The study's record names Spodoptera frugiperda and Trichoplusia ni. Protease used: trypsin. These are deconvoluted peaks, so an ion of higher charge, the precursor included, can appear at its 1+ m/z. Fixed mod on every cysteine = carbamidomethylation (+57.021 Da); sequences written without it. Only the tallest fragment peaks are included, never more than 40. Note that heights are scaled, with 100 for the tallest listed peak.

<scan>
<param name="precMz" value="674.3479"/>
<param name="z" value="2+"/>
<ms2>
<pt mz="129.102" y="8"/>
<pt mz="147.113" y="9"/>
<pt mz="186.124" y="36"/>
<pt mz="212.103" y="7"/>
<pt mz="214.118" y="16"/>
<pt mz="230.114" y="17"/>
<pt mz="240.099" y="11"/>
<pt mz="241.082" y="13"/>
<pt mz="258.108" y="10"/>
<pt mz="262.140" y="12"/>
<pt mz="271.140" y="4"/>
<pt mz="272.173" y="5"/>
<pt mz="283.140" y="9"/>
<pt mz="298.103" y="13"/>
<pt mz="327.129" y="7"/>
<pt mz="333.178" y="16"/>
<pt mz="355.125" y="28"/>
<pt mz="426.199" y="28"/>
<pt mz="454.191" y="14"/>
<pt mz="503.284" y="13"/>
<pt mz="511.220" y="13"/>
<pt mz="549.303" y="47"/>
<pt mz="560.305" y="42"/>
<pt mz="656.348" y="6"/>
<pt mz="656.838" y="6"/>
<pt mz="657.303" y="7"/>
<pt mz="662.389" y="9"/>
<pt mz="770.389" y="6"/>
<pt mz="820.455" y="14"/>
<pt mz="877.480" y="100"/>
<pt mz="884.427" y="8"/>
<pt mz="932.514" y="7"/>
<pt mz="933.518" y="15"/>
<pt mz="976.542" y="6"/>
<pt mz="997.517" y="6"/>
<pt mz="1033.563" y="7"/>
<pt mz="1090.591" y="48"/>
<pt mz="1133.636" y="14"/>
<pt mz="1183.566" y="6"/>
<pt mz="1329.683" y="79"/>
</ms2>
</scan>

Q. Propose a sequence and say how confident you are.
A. QEGGVGFLGGLADK
How sure: 99%

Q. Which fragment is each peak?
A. [(129.102, "y1-H2O"), (147.113, "y1"), (214.118, "internal GGV"), (230.114, "a2"), (240.099, "b2-H2O"), (241.082, "b2-NH3"), (258.108, "b2"), (262.140, "y2"), (271.140, "internal GGVG"), (298.103, "b3-NH3"), (333.178, "y3"), (355.125, "b4-NH3"), (454.191, "b5-NH3"), (503.284, "y5"), (511.220, "b6-NH3"), (560.305, "y6"), (657.303, "b7-H2O"), (770.389, "b8-H2O"), (820.455, "y8"), (877.480, "y9"), (884.427, "b10-H2O"), (976.542, "y10"), (997.517, "b11-H2O"), (1033.563, "y11"), (1090.591, "y12"), (1183.566, "b13-H2O")]

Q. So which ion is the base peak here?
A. m/z: 877.480 | Ion: y9 | Description: the last 9 residues (GFLGGLADK), charge 1+

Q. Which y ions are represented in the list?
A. y1, y2, y3, y5, y6, y8, y9, y10, y11 and y12.

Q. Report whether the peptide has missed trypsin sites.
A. Missed cleavages: none.